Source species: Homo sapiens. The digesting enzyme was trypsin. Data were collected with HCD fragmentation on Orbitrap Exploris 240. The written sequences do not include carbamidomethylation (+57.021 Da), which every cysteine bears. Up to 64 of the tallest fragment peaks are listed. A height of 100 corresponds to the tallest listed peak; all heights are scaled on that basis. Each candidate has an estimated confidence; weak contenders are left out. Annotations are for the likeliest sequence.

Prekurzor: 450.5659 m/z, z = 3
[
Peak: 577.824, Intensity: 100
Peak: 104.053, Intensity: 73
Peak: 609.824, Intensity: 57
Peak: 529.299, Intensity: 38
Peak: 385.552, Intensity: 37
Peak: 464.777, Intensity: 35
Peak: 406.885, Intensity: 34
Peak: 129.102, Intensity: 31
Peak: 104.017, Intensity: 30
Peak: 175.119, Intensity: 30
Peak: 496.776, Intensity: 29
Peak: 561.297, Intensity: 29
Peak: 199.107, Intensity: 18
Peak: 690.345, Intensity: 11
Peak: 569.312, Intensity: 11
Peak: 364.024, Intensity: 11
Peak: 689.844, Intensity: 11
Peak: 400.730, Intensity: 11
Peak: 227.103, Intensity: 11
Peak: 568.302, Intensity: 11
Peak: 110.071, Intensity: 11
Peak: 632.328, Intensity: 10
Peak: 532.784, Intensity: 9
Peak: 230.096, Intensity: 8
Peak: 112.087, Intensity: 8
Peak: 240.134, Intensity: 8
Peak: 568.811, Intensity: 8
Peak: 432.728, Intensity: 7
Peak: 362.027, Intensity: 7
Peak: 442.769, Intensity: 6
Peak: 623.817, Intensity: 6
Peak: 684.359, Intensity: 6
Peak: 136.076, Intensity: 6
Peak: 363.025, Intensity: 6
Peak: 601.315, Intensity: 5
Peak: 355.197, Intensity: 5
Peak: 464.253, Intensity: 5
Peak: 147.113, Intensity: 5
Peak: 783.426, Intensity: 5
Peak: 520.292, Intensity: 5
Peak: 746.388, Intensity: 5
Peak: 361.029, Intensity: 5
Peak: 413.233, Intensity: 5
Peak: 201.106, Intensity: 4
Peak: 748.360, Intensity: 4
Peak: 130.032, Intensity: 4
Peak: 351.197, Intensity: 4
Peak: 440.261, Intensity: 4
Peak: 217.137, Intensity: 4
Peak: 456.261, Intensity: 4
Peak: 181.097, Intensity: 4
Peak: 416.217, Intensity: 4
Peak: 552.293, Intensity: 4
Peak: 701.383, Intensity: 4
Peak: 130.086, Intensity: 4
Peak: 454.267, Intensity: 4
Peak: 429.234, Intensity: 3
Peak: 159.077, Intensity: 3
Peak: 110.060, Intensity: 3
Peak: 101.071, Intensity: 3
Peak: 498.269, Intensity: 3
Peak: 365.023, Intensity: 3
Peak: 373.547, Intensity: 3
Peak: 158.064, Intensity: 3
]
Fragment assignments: 577.82 [y(9)-CH4SO++], 104.05 [immonium M], 609.82 [y(9)++], 529.30 [y(8)-CH4SO++], 464.78 [y(7)-CH4SO++], 406.89 [y(9)+++], 175.12 [y(1)+], 496.78 [y(7)++], 561.30 [y(8)++], 400.73 [y(6)-CH4SO++], 112.09 [immonium R-NH3], 432.73 [y(6)++], 601.32 [y(9)-NH3++], 355.20 [int PEK], 201.11 [a(2)+], 748.36 [y(5)-NH3+], 552.29 [y(8)-H2O++], 701.38 [y(5)-CH4SO+], 454.27 [int PEKV], 429.23 [parent-CH4SO+++]
Proposed peptide: MPEKVTWM[Oxidation]RR, 0.98
Modifications: oxidation on M8; Elemental formula: C58H96N18O15S2; Theoretical neutral mass: 1348.6744 Da; Mass error: +1.1 ppm; Intensity explained: 57%; Species: Homo sapiens